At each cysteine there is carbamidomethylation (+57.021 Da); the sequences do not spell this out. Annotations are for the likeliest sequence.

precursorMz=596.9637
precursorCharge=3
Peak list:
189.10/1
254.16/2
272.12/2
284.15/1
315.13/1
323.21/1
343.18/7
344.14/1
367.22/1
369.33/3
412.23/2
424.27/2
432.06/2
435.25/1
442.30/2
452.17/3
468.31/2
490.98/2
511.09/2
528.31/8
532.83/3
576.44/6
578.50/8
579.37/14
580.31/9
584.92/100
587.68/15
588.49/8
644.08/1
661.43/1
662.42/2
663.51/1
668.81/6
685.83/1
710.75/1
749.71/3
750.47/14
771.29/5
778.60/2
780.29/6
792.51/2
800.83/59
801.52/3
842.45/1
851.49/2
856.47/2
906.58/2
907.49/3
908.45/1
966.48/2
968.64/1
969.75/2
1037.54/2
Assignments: y15-H2O+++ at 528.31, y11++ at 576.44, y13++ at 668.81, y14++ at 750.47, b15-H2O++ at 780.29, y15++ at 800.83, y16++ at 851.49
Proposed peptides: {"STTYNATIGMATNK[+8.0142]DGK[+8.0142]": "90%"}
Modified residues: a heavy SILAC label on K14 and a heavy SILAC label on K17
Theoretical neutral mass: 1787.8695 Da
Precursor error: -0.1 ppm
Bond coverage: 5 of 16
From protein: Aspartate transaminase (NWMN_1871, A0A0H3K9C1)
Protein positions: 45-61
Measured neutral mass: 1787.869 Da
Order taken from the database: N5-A6, T7-K17

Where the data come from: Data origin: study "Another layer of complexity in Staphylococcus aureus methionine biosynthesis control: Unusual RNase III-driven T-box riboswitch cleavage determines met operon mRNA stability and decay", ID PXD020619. Sample from Staphylococcus aureus subsp. aureus str. Newman. Experimental condition: strain: Newman; material: cells; medium: chemically defined medium without methionine; treatment: methionine addition after methionine deprivation; dose: 10 mM methionine. The digesting enzyme was trypsin. The fragment scans are low resolution (about ±0.5 m/z).